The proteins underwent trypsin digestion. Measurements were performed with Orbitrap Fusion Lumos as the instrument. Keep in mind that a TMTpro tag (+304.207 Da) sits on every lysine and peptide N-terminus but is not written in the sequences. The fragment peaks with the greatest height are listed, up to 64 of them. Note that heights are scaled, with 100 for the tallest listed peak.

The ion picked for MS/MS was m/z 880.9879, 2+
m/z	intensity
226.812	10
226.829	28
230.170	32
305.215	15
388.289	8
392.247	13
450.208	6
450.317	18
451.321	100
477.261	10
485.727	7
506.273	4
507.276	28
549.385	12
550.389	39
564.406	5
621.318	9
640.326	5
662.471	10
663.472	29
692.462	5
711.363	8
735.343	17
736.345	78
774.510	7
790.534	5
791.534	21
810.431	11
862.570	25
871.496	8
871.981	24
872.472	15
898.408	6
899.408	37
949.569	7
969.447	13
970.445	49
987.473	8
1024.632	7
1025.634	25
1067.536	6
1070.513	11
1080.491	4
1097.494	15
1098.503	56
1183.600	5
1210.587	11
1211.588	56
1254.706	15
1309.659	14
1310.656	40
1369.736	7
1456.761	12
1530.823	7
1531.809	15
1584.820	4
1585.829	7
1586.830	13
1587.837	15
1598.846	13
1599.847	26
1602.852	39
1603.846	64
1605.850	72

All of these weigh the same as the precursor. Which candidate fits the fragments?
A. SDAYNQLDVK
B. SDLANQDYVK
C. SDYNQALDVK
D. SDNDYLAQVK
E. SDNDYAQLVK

E fits best. The counts of b and y ions that match are 8 for A, 8 for B, 8 for C, 13 for D and 17 for E.

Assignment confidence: 0.99
Fragment annotation:
m/z 451.321: y_1
m/z 550.389: y_2
m/z 663.472: y_3
m/z 791.534: y_4
m/z 862.570: y_5
m/z 1025.634: y_6
m/z 1254.706: y_8
m/z 1369.736: y_9
m/z 392.247: b_1
m/z 507.276: b_2
m/z 621.318: b_3
m/z 736.345: b_4
m/z 899.408: b_5
m/z 970.445: b_6
m/z 1098.503: b_7
m/z 1211.588: b_8
m/z 1310.656: b_9
m/z 774.510: y_4-NH3
m/z 1080.491: b_7-H2O
m/z 1070.513: a_7
m/z 1183.600: a_8
m/z 871.981: precursor-H2O++
m/z 872.472: precursor-NH3++
m/z 305.215: intact tag